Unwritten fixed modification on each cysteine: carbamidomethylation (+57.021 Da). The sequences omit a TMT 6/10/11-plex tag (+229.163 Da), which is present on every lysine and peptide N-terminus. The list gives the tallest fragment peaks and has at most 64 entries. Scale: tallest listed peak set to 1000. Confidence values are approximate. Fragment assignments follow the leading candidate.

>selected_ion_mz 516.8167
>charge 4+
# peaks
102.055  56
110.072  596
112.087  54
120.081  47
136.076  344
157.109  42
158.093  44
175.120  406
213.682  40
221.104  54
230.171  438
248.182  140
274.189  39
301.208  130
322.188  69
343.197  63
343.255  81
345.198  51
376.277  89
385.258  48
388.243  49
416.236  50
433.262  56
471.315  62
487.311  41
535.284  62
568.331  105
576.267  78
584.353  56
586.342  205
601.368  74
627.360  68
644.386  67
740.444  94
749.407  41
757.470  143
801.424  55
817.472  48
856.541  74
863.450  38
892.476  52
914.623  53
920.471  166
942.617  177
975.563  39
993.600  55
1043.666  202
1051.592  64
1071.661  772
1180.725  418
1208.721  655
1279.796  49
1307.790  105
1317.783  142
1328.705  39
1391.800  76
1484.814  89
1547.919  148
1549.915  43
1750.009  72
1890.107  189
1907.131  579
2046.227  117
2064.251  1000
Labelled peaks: [(175.120, "y1 +R"), (644.386, "y5"), (757.470, "y6 +I"), (856.541, "y7 +V"), (993.600, "y8 +H"), (343.255, "b1 +L"), (471.315, "b2 +Q"), (942.617, "b4 +NK"), (1071.661, "b5 +E"), (1208.721, "b6 +H"), (1307.790, "b7 +V"), (1549.915, "b9 +IE"), (157.109, "y1-H2O"), (158.093, "y1-NH3"), (627.360, "y5-NH3"), (568.331, "b3-NH3"), (914.623, "a4"), (1043.666, "a5"), (1180.725, "a6"), (1279.796, "a7"), (2064.251, "p"), (102.055, "imm(E)"), (110.072, "imm(H)"), (112.087, "imm(R-NH3)"), (230.171, "intact tag")]
Top hit: LQNKEHVIEALRR
Confidence: 0.99
Modified residues: only the fixed ones | Calculated monoisotopic mass: 2063.2369 Da | Explained intensity: 60% | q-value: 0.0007 | Protein's organism: Homo sapiens

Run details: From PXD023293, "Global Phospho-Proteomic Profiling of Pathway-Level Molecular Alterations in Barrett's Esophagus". Biological source: Homo sapiens. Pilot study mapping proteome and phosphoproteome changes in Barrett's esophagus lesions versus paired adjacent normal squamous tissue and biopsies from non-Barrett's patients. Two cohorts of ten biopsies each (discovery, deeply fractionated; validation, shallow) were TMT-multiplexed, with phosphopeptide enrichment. Sample details: material: esophageal biopsy; multiplexed: Barrett's esophagus, paired adjacent normal and non-Barrett's control biopsies. The peptides come from proteins digested with trypsin. Data acquired on Q Exactive HF-X. Where isotope peaks gave a fragment's charge, it was converted to its singly charged m/z.